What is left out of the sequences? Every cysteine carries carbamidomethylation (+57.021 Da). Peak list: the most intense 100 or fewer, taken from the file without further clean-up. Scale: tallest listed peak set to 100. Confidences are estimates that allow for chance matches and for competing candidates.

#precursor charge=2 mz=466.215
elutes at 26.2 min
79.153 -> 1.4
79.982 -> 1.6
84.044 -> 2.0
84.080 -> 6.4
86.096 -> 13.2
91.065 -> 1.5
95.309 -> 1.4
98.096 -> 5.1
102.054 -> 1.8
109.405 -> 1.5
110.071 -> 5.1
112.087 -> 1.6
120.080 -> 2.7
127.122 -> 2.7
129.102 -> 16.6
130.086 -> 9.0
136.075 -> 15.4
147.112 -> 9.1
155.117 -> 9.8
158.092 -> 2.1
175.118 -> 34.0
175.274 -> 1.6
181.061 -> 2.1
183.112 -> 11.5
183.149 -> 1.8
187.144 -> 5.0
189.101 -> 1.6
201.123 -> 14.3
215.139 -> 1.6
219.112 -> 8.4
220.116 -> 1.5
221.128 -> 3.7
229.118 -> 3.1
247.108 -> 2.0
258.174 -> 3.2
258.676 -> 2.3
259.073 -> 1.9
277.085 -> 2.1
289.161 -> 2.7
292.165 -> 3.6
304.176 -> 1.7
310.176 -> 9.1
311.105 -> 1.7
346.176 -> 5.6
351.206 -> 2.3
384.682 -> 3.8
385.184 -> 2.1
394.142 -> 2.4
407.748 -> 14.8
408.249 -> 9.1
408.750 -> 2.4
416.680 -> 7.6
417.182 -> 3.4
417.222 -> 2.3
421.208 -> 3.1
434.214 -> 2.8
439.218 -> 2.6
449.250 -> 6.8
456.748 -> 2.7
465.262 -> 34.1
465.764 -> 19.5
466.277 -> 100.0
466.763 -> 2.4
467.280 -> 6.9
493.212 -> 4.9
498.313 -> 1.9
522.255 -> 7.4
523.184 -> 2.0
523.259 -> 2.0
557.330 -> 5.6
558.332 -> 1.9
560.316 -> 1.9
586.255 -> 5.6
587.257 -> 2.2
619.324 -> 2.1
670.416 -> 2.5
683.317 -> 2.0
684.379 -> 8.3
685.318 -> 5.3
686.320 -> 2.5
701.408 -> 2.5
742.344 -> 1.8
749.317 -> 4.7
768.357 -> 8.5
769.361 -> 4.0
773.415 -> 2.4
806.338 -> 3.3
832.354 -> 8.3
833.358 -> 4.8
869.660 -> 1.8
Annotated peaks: 147.11 -> y1 +K; 310.18 -> y2 +Y; 439.22 -> y3 +E; 586.26 -> y4 +M(+15.99); 749.32 -> y5 +Y; 806.34 -> y6 +G; 183.11 -> b2 +(+26.02)-VG; 346.18 -> b3 +Y; 493.21 -> b4 +M(+15.99); 129.10 -> y1-H2O; 130.09 -> y1-NH3; 292.17 -> y2-H2O; 421.21 -> y3-H2O; 522.26 -> y4-CH4SO; 685.32 -> y5-CH4SO; 742.34 -> y6-CH4SO; 98.10 -> a1; 155.12 -> a2; 434.21 -> p-CH4SO++; 84.04 -> immonium E-H2O; 84.08 -> immonium K-NH3; 102.05 -> immonium E; 136.08 -> immonium Y; 523.26 -> y4-CH4SO 13C; 587.26 -> y4 13C; 686.32 -> y5-CH4SO 13C
Best hit: (+26.02)-VGYM(+15.99)EYK, probability 0.85 / none of these, probability 0.15
PTMs: an acetaldehyde adduct on the N-terminus and oxidation on M4
Calculated mass: 930.4157 Da
Bond coverage: 6 of 6
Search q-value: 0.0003
Neutral mass: 930.415 Da
Order not fixed by the main ion series: none

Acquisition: Sample: Prevotella intermedia ATCC 25611 = DSM 20706. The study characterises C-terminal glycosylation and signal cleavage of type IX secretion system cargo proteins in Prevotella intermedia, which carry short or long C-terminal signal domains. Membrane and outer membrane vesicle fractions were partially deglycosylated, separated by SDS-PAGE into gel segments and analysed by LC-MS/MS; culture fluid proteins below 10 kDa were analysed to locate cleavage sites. Sample conditions: strain: ATCC 25611; medium: brain-heart infusion and tryptic soy broth with hemin, vitamin K and cysteine; time: 24 h growth. Proteins were subjected to digestion with trypsin. Acquired on Orbitrap Fusion Lumos.